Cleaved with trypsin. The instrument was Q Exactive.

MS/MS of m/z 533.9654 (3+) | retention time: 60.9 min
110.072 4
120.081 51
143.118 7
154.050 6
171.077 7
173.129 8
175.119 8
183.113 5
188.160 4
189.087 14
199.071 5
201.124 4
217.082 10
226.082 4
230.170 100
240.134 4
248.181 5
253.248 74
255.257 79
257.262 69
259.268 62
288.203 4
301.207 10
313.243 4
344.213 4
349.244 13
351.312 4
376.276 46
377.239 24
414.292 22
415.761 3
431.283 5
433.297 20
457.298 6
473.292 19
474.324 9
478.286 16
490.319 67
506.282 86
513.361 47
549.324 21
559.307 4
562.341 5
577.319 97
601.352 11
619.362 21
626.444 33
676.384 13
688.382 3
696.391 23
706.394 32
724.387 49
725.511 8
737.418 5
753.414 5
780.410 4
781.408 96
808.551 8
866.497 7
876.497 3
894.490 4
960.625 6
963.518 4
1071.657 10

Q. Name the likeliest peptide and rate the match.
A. (tmt)-FEAFGLSENK(tmt)
Match probability: 99%

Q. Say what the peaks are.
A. 376.276 is y(1)+, 490.319 is y(2)+, 619.362 is y(3)+, 706.394 is y(4)+, 876.497 is y(6)+, 377.239 is b(1)+, 506.282 is b(2)+, 577.319 is b(3)+, 724.387 is b(4)+, 781.408 is b(5)+, 894.490 is b(6)+, 473.292 is y(2)-NH3+, 601.352 is y(3)-H2O+, 688.382 is y(4)-H2O+, 559.307 is b(3)-H2O+, 963.518 is b(7)-H2O+, 349.244 is a(1)+, 478.286 is a(2)+, 549.324 is a(3)+, 696.391 is a(4)+, 753.414 is a(5)+, 866.497 is a(6)+, 173.129 is internal-LS-CO, 183.113 is internal-LS-H2O, 189.087 is internal-SE-CO, 199.071 is internal-SE-H2O, 201.124 is internal-LS, 217.082 is internal-SE, 120.081 is imm. F, 230.170 is tag ion
Looks chimeric with: (tmt)-AIVIVTVNEGK(tmt) (3+), giving 414.292 is b(2)+, 433.297 is y(2)+, 513.361 is b(3)+, 562.341 is y(3)+, 626.444 is b(4)+, 676.384 is y(4)+, 725.511 is b(5)+